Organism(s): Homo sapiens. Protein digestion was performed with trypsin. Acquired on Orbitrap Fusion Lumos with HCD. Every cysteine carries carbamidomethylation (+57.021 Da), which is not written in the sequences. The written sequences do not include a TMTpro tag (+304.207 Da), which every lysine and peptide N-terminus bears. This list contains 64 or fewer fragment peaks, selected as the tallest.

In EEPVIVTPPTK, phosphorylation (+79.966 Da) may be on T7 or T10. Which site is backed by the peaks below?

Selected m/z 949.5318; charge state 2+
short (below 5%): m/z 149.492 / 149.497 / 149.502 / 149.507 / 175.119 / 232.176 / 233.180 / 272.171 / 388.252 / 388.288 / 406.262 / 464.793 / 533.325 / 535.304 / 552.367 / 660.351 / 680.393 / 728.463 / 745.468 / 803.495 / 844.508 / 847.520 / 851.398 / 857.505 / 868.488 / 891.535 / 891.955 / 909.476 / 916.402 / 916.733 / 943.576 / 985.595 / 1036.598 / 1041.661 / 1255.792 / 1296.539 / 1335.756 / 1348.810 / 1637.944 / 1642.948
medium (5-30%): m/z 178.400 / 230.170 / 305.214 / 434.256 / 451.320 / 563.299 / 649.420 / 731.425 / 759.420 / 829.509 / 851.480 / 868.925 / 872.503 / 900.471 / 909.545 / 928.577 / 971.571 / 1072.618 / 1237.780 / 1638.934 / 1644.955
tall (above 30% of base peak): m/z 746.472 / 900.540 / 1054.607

The location is T7: EEPVIVT[+79.9663]PPTK. The evidence from y2 at 552.367, y3 at 649.420 and y4 at 746.472 fits T7 and not T10.

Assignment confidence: confident, 99%
Interpreted peaks:
whole tag	305.21
a1	406.26
b1	434.26
y1	451.32
y6-H3PO4^2	464.79
a2	535.30
y2	552.37
b2	563.30
y3	649.42
b3	660.35
y4-H2O	728.46
a4	731.43
y4	746.47
b4	759.42
y5-H3PO4	829.51
a5	844.51
b5	872.50
precursor-H3PO4^2	900.54
y5-H2O	909.48
y6-H3PO4	928.58
a6	943.58
b6	971.57
y7-H3PO4	1041.66
b7-H3PO4	1054.61
y9-H3PO4	1237.78
y9	1335.76